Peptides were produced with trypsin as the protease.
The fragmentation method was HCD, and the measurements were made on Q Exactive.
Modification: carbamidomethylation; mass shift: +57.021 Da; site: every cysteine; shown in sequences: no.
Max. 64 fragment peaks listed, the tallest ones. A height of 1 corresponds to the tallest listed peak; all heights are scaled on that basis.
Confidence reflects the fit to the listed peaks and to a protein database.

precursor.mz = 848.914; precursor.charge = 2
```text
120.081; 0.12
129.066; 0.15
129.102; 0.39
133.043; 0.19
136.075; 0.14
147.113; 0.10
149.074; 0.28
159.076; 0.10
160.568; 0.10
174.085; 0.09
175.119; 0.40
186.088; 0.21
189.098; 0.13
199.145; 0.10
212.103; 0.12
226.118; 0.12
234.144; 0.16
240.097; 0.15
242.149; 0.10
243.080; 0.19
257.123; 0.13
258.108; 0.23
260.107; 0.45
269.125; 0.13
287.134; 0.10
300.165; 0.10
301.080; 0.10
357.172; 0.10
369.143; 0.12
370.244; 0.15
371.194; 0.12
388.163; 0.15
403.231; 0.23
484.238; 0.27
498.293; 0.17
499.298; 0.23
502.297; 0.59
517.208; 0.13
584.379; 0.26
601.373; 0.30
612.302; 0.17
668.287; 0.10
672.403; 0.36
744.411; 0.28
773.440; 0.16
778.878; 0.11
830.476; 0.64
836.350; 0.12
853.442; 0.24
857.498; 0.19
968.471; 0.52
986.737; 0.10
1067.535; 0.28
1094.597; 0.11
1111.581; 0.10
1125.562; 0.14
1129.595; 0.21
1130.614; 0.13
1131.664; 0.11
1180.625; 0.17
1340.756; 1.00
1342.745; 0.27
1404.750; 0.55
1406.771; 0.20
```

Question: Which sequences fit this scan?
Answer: MQQELVDLQQSYSK [confident, 99%]

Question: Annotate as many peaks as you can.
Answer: 129.10 y1-H2O; 136.08 imm(Y); 147.11 y1; 234.14 y2; 243.08 b2-NH3; 260.11 b2; 371.19 internal QEL; 388.16 b3; 484.24 y4; 517.21 b4; 612.30 y5; 853.44 y7; 968.47 y8; 1067.54 y9; 1180.63 y10

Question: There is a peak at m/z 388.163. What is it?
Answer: Peak m/z 388.163 -> b3: the first 3 residues (MQQ), charge 1+.

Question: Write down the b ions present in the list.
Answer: b2, b3 and b4.

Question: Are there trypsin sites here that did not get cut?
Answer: Missed cleavages: none.

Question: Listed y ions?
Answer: y1, y2, y4, y5, y7, y8, y9 and y10.